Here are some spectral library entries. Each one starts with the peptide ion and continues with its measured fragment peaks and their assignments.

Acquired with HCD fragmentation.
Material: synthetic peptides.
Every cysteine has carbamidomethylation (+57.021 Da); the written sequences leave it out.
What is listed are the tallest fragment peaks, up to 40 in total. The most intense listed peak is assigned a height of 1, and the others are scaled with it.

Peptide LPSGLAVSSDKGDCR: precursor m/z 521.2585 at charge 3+
129.102 (0.22)
143.118 (0.11) internal GL-CO
157.097 (0.15) internal PS-CO
171.113 (0.12) internal GL
175.119 (0.09) y1
183.149 (0.13) a2
185.092 (0.12) internal PS
211.144 (0.09) b2
224.103 (0.09) internal PSG-H2O
240.134 (0.06) internal SGL-H2O
242.113 (0.15) internal PSG
242.149 (0.12) internal GLA
258.144 (0.36) internal SGL
327.202 (0.15) a4
329.181 (0.27) internal SGLA
335.149 (1.00) y2
355.197 (0.12) b4
398.241 (0.08)
426.234 (0.17) internal PSGLA
462.695 (0.17) y8 2+
483.565 (0.08) y14 3+
507.197 (0.28) y4
512.228 (0.12) y9 2+
547.748 (0.22) y10 2+
590.238 (0.06)
591.329 (0.05)
604.291 (0.06) y11 2+
632.799 (0.15) y12 2+
635.292 (0.35) y5
662.363 (0.06)
663.369 (0.07)
676.316 (0.31) y13 2+
724.843 (0.05) y14 2+
750.317 (0.10) y6
837.351 (0.20) y7
906.376 (0.05) y8-H2O
924.383 (0.71) y8
1017.488 (0.06)
1023.449 (0.27) y9
1094.488 (0.20) y10
Estimated probability: 0.99

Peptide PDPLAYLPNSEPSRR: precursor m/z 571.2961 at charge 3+
120.081 (0.03)
129.102 (0.07)
136.076 (0.04) Y immonium
175.119 (0.08) y1
183.149 (0.24) internal PL-CO
185.092 (0.19) a2
203.121 (0.03)
211.144 (0.13) internal PL
213.087 (0.24) b2
235.108 (0.03) internal AY
258.157 (0.03) y4 2+
282.181 (0.10) internal PLA
310.139 (0.04) b3
348.192 (0.03) internal LAY
417.250 (0.04)
445.245 (0.06) internal PLAY
463.229 (0.05) y8-NH3 2+
471.740 (0.25) y8 2+
498.277 (0.03) y4-NH3
500.604 (0.18) y13 3+
506.780 (0.12)
515.307 (0.08) y4
528.283 (0.13) y9 2+
543.289 (0.03)
558.330 (0.03) internal PLAYL
562.294 (0.03)
609.814 (0.35) y10 2+
645.333 (1.00) y11 2+
668.841 (0.09)
701.875 (0.46) y12 2+
710.359 (0.09)
741.388 (0.03)
741.892 (0.05) y13-NH3 2+
742.365 (0.07)
750.401 (0.96) y13 2+
759.892 (0.03)
768.356 (0.03)
807.914 (0.13) y14 2+
925.451 (0.09) y8-NH3
942.474 (0.10) y8
Estimated probability: 0.99

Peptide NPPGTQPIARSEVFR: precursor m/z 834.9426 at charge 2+
110.071 (0.11)
129.102 (0.52)
175.119 (0.74) y1
184.108 (0.48) a2
195.075 (0.12) b2-NH3
212.101 (0.18) b2
250.117 (0.15)
291.144 (0.12) b3-H2O
366.173 (0.12) b4
374.135 (0.11)
384.186 (0.15) internal PGTQ
421.256 (0.33) y3
637.332 (0.27) y5
720.883 (0.21) y13-NH3 2+
729.399 (0.36) y13 2+
747.907 (0.11)
760.403 (0.15)
768.911 (0.11) y14-H2O 2+
769.409 (0.79) y14-NH3 2+
770.432 (0.19)
777.920 (0.86) y14 2+
803.416 (0.48)
804.437 (0.12)
812.930 (0.13)
817.417 (0.13)
825.944 (0.31) prec-H2O 2+
826.431 (1.00) prec-NH3 2+
847.446 (0.17) y7-NH3
918.497 (0.16)
1014.573 (0.16)
1057.574 (0.74) y9-NH3
1074.606 (0.11) y9
1185.642 (0.14) y10-NH3
1248.625 (0.12) b12
1301.686 (0.23)
1343.715 (0.18) y12-NH3
1397.744 (0.20)
1440.762 (0.42) y13-NH3
1457.787 (0.22) y13
1466.770 (0.14)
Estimated probability: 0.99